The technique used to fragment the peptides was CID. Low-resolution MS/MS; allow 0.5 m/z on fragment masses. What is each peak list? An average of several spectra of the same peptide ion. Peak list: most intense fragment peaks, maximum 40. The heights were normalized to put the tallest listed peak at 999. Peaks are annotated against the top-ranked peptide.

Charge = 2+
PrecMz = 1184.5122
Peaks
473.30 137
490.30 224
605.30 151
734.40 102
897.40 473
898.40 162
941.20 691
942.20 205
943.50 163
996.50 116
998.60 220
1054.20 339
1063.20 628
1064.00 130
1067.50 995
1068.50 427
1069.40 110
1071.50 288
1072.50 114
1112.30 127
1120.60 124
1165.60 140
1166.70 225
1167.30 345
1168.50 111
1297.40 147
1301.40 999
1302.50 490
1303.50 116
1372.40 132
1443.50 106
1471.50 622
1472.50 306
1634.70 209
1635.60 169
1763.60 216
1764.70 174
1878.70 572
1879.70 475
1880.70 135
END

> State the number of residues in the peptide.
21 residues.

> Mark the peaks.
490.30,y4
605.30,y5 +D
734.40,y6 +E
897.40,y7 +Y
996.50,y8 +V
1067.50,y9 +A
941.20,y16++
998.60,y17++ +D
1063.20,y18++ +E
1120.60,y19++ +D
1071.50,b10
1301.40,b12 +DD
1471.50,b14 +AV
1634.70,b15 +Y
1763.60,b16 +E
1878.70,b17 +D
473.30,y4-NH3
1165.60,y10-NH3
1054.20,y18-H2O++
898.40,y7 isotope
1068.50,y9 isotope
1072.50,b10 isotope
1302.50,b12 isotope
1472.50,b14 isotope
1635.60,b15 isotope
1764.70,b16 isotope
1879.70,b17 isotope

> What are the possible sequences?
1. AGDEDRGQLEDDAVYEDQSQK - 0.99

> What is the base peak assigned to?
m/z 1301.40 corresponds to b12, i.e. the first 12 residues (AGDEDRGQLEDD), charge 1+.